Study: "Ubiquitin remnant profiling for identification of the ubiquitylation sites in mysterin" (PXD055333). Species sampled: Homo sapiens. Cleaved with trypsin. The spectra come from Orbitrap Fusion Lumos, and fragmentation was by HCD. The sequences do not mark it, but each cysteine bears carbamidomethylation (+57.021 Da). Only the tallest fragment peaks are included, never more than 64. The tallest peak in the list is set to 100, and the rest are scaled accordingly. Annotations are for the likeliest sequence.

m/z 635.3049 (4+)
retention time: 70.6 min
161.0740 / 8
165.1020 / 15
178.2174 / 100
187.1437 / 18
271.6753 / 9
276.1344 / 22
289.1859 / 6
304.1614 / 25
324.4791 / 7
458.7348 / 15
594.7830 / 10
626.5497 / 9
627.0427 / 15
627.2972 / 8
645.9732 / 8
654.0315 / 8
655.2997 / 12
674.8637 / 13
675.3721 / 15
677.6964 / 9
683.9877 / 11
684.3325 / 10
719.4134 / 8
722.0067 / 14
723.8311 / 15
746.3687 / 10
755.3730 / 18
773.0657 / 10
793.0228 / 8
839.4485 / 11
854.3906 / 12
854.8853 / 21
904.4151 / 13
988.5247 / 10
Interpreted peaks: 304.1614: y2 +ER | 458.7348: y8^2 | 655.2997: y11^2 +MFD | 723.8311: y12^2 +H | 854.3906: y14^2 +NF | 722.0067: y17^3 +DK[+114.0429]V | 276.1344: b2 +FQ | 854.8853: y14^2 iso1
Possible peptides:
#1 FQVDK[+114.0429]VNFHMFDVGGQRDER	very likely, 90%
Monoisotopic mass: 2537.1870 Da | Bonds covered: 7 of 19 | Precursor neutral mass: 2537.190 Da | Order not shown by the fragments: F1-Q2, D4-V6, N7-F8, M10-D12, V13-D18, E19-R20